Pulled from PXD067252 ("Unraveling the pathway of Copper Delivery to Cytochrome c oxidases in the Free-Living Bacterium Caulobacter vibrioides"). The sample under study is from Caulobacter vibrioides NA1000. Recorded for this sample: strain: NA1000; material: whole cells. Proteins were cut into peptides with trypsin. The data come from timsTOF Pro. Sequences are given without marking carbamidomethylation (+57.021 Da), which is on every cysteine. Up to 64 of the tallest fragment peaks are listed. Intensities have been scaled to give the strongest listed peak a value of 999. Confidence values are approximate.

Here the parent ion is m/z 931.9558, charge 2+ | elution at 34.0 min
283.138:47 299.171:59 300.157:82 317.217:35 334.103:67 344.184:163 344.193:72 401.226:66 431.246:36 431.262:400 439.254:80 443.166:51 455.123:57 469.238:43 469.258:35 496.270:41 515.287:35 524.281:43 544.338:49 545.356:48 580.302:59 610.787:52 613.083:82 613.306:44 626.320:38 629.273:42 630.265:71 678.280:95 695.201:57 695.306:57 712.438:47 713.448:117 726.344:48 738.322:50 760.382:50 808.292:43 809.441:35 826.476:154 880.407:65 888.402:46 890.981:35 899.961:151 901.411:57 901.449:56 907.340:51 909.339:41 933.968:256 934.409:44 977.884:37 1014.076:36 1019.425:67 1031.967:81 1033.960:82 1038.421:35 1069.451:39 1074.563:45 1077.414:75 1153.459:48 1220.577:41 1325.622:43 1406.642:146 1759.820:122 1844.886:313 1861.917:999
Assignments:
y3 +LGK 317.22
y5 +GG 431.26
y6 +I 544.34
y8 +PA 712.44
y9 +N 826.48
y12 +M[Oxidation]SC 1220.58
y12^2 610.79
y14 +GE 1406.64
b3 +LET 344.18
y9-NH3 809.44
y14-NH3^2 695.31
b4-H2O 439.25
b5-H2O 496.27
b9-H2O 1019.43
NPA internal 283.14
AIGG internal 299.17
IGE internal 300.16
Sequence: LETIGEM[Oxidation]SCNPAIGGLGK
Confidence in the match: highly likely
PTMs: oxidation on M7; Formula: C77H131N21O28S2; Mass error: +3.0 ppm; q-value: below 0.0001; Taxon: Caulobacter vibrioides; Precursor neutral mass: 1861.897 Da; Order not fixed by the main ion series: L1-T3, G5-E6, M7-C9, P11-A12, L16-K18